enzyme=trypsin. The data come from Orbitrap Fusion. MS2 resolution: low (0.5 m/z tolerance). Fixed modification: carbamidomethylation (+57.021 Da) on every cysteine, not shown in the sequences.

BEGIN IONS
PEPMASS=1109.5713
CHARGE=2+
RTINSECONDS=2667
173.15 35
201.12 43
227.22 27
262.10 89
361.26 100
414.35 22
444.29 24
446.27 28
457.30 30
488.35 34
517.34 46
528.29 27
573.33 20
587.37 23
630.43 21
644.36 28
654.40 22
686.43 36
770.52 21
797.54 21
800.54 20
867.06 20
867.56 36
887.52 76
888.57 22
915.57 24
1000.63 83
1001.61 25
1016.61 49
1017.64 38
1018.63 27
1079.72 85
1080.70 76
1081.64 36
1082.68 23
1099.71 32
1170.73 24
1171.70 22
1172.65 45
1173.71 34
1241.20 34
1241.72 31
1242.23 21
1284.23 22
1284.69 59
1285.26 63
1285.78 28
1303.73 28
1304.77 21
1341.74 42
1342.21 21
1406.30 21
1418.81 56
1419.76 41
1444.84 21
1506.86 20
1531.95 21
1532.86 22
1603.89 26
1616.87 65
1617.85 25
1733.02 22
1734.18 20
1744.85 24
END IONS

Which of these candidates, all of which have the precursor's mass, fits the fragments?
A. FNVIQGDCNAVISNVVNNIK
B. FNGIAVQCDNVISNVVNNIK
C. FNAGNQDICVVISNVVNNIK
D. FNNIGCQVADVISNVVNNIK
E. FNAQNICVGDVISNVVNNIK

Select A (FNVIQGDCNAVISNVVNNIK).

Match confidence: 99%
Fragment ions: b3 361.26 | b2 262.10 | y9 1000.63 | y8 887.52 | y15 1616.87 | y12 1284.69 | b13 1418.81 | b13 iso1 1419.76 | y6 686.43 | y4 488.35 | y10 1099.71 | b4-NH3 457.30 | a4 446.27 | a12 1303.73 | a15 1603.89 | y15 iso1 1617.85 | y9 iso1 1001.61 | y16 1744.85 | y11 1170.73 | y5 587.37 | y11 iso1 1171.70 | y8 iso1 888.57 | y13 1444.84 | y7 800.54